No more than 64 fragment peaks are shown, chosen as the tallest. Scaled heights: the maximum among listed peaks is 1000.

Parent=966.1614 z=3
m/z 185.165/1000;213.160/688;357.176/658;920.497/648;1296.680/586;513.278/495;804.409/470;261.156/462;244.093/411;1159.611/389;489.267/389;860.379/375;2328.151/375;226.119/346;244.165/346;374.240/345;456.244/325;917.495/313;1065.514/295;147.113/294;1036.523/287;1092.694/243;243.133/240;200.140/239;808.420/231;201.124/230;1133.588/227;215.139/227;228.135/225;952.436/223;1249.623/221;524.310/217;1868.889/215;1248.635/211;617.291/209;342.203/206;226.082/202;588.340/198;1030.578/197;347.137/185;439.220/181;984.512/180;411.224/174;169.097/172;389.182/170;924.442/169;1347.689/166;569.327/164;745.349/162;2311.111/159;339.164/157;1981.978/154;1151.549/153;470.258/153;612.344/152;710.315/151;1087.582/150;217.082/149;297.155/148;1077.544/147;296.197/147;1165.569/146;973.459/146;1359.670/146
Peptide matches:
1. VLENISMQIDENTLHEILSEVDLNK, 99%
Modifications: none | Intensity explained: 56% | Residues whose order the peaks leave open: V1-L2, S6-L14, S19-E20
What each peak is:
- y(1), 147.113
- a(2), 185.165
- int NI-CO, 200.140
- int IS, 201.124
- b(2), 213.160
- int TL, 215.139
- int SE, 217.082
- int EN-H2O, 226.082
- int NI, 228.135
- int LE, 243.133
- int EN, 244.093
- y(2), 261.156
- int LEN-H2O, 339.164
- b(3), 342.203
- int SMQ, 347.137
- int LEN, 357.176
- y(3), 374.240
- b(4)-NH3, 439.220
- b(4), 456.244
- int LENI, 470.258
- y(4), 489.267
- b(5), 569.327
- y(5), 588.340
- y(7), 804.409
- y(8), 917.495
- y(9), 1030.578
- y(10), 1159.611
- y(11), 1296.680
- y(20)-NH3, 2311.111
- y(20), 2328.151

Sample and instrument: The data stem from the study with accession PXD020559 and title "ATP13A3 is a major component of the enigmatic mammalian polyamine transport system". The biological material was derived from Cricetulus griseus. The sample: strain: CHO cells; material: cells; extract: membrane fraction. Protease for the digest: trypsin. Recorded on Q Exactive HF. Fragment m/z values are singly charged equivalents where a charge could be assigned, and as recorded otherwise.